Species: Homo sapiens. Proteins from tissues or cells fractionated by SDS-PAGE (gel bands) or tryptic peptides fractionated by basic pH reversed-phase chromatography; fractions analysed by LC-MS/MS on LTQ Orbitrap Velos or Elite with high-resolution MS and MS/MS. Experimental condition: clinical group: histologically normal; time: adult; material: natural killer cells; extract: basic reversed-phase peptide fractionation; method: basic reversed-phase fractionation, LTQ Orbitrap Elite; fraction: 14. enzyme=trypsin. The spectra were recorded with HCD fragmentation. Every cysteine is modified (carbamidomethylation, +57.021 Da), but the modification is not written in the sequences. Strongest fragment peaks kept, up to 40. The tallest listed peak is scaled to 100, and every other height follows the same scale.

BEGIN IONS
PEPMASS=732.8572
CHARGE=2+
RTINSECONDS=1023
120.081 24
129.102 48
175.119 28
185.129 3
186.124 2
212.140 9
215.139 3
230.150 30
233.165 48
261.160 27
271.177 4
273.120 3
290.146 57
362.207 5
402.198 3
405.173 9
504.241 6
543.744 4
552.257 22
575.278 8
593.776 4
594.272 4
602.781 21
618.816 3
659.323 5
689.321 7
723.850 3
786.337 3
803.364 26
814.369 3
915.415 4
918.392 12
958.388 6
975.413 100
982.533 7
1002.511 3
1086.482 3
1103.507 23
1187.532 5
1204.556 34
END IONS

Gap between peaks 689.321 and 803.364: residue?
gap=114.043; residue=asparagine (N); residue mass=114.043

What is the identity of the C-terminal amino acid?
Arginine [R].

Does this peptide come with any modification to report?
Negative.

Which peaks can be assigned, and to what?
175.119 is y1, 290.146 is y2, 405.173 is y3, 504.241 is y4, 575.278 is y5, 689.321 is y6, 803.364 is y7, 918.392 is y8, 975.413 is y9, 1103.507 is y10, 552.257 is y10++, 1204.556 is y11, 602.781 is y11++, 659.323 is y12++, 261.160 is b2, 362.207 is b3, 273.120 is y2-NH3, 786.337 is y7-NH3, 958.388 is y9-NH3, 1086.482 is y10-NH3, 543.744 is y10-NH3++, 1187.532 is y11-NH3, 593.776 is y11-H2O++, 594.272 is y11-NH3++, 233.165 is a2, 723.850 is p-H2O++, 186.124 is internal-KG, 212.140 is internal-TK-H2O, 215.139 is internal-LT, 230.150 is internal-TK, 402.198 is internal-TKGD, 120.081 is immonium F

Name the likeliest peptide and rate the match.
FLTKGDNNAVDDR [0.99]

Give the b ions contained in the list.
b2 and b3.